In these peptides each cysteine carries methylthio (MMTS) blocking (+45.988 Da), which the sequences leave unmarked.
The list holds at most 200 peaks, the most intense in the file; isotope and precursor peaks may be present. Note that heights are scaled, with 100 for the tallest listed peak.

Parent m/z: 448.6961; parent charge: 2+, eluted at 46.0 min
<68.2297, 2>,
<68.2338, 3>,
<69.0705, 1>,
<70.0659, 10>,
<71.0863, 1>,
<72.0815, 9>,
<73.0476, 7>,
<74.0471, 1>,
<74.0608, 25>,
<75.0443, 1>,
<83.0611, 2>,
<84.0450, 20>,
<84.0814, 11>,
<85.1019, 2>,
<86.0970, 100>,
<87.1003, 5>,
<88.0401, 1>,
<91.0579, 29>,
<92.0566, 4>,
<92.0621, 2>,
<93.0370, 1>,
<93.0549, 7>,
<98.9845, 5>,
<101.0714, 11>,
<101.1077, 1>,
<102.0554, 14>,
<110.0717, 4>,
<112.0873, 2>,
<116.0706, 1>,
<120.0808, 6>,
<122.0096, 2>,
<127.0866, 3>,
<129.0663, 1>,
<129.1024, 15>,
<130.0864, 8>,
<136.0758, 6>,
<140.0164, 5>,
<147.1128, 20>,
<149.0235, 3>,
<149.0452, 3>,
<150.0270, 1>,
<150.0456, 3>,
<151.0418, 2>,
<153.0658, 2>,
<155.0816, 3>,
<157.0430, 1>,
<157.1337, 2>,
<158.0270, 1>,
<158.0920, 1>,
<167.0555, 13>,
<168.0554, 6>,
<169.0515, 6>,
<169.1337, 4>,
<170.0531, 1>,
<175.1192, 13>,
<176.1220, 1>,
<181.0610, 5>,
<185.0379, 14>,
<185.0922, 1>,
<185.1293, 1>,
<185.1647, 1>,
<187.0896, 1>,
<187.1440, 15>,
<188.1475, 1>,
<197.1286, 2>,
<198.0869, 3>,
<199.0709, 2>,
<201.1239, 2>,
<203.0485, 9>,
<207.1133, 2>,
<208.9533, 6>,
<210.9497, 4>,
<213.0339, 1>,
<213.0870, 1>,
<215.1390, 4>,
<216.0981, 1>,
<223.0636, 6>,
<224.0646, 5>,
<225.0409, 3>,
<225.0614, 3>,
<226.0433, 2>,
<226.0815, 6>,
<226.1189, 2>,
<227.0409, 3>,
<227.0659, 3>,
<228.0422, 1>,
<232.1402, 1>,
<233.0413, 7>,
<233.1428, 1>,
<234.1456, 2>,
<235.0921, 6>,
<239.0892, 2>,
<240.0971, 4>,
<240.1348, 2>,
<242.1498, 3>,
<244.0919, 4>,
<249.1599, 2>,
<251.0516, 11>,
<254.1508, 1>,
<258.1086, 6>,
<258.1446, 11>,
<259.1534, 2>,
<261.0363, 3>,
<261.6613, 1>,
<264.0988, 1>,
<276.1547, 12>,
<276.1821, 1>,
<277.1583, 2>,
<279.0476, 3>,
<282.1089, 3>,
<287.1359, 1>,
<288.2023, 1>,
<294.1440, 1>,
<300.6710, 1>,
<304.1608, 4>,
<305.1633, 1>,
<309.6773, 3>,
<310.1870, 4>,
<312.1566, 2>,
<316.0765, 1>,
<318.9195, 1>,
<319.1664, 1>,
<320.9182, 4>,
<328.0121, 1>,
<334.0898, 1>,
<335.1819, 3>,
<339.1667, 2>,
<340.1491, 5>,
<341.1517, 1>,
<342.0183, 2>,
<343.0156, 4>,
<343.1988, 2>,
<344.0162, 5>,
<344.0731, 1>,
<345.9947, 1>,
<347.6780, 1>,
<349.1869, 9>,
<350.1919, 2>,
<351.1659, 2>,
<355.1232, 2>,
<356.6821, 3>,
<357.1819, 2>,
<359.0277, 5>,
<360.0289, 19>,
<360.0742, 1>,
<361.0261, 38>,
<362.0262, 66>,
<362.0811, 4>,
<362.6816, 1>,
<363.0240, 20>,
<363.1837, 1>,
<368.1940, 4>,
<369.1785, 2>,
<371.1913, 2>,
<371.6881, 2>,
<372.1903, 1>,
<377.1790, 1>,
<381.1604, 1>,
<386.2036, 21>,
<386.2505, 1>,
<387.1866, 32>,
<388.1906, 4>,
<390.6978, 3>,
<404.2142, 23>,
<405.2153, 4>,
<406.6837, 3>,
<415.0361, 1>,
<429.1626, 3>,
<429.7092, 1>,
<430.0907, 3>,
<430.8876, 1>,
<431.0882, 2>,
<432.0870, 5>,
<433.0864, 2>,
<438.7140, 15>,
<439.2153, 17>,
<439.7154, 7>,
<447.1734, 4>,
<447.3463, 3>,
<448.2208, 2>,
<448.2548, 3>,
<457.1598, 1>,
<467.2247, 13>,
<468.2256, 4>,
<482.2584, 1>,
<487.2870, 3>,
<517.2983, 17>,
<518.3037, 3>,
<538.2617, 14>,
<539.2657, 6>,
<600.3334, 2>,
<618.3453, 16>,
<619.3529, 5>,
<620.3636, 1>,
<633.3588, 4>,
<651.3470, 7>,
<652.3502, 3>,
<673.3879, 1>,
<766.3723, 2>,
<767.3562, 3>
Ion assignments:
147.1128 y(1) +K
276.1547 y(2) +E
404.2142 y(3) +Q
517.2983 y(4) +I
259.1534 y(4)²⁺
618.3453 y(5) +T
309.6773 y(5)²⁺
279.0476 b(2) +EC
129.1024 y(1)-H2O
130.0864 y(1)-NH3
258.1446 y(2)-H2O
386.2036 y(3)-H2O
387.1866 y(3)-NH3
600.3334 y(5)-H2O
300.6710 y(5)-H2O²⁺
261.0363 b(2)-H2O
362.0811 b(3)-H2O
102.0554 a(1)
251.0516 a(2)
343.1988 internal-TIQ
371.1913 internal-IQE
74.0608 imm. T
84.0450 imm. E-H2O
84.0814 imm. K-NH3
86.0970 imm. L/I
101.0714 imm. Q
101.1077 imm. K
87.1003 imm. L/I+i
277.1583 y(2)+i
388.1906 y(3)-NH3+i
405.2153 y(3)+i
518.3037 y(4)+i
619.3529 y(5)+i
Hits:
- ECTIQEK: confident
Modifications: only the fixed ones
Molecular formula: C35H61N9O14S2
Theoretical neutral mass: 895.3779 Da
Precursor mass error: -0.3 ppm
Intensity explained: 37%
Bond coverage: 5 of 6
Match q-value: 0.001
Source protein: PHD finger-like domain-containing protein 5A (PHF5A, Q7RTV0)
Residues: 74-80
Observed mass: 895.378 Da
Order taken from the database: E1-C2
Likely co-fragmented peptide: QDLAYER (2+, m/z 447.72): y(1) 175.1192, b(2) 244.0919, y(2) 304.1608, y(3) 467.2247, y(4) 538.2617, y(5) 651.3470, y(6) 766.3723

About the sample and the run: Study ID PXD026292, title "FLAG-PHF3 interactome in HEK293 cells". The sample was sourced from Homo sapiens. Conditions of this sample: strain: HEK293T; material: cells (anti-FLAG immunoprecipitate); treatment: empty vector control; time: 48 h after transfection; extract: glycine eluate, trypsin digest. Protease for the digest: trypsin. Instrument: Q Exactive, HCD.